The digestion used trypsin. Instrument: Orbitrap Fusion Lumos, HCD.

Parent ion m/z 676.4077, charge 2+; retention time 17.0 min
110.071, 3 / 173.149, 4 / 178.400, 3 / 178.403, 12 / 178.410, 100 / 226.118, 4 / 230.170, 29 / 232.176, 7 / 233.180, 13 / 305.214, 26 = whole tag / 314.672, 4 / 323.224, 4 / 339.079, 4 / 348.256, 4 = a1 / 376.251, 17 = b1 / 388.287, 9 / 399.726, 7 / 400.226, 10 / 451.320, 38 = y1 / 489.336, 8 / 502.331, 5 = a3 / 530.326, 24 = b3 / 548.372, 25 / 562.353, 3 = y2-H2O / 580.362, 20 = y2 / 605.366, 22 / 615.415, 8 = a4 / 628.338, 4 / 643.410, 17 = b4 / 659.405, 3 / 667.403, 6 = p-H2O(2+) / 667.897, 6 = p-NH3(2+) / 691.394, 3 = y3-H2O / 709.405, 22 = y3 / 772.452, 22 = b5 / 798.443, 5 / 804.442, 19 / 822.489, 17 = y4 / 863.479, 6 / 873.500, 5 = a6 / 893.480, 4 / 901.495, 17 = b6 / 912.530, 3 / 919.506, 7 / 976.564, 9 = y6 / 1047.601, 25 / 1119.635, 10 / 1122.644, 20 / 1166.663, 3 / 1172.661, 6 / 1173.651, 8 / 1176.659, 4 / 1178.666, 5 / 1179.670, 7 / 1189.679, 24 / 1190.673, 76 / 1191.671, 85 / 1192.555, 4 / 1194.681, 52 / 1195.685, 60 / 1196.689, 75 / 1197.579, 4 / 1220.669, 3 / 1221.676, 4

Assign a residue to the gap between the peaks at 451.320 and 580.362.
A residue mass of 129.043, that of glutamate (E), matches the observed gap of 129.042.

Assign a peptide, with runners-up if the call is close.
(tmtpro)-APGIEEK(tmtpro)
How sure: high

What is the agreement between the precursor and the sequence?
The theoretical value, m/z 676.4075, yields a relative error of +0.3 ppm.

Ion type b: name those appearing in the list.
b1, b3, b4, b5 and b6.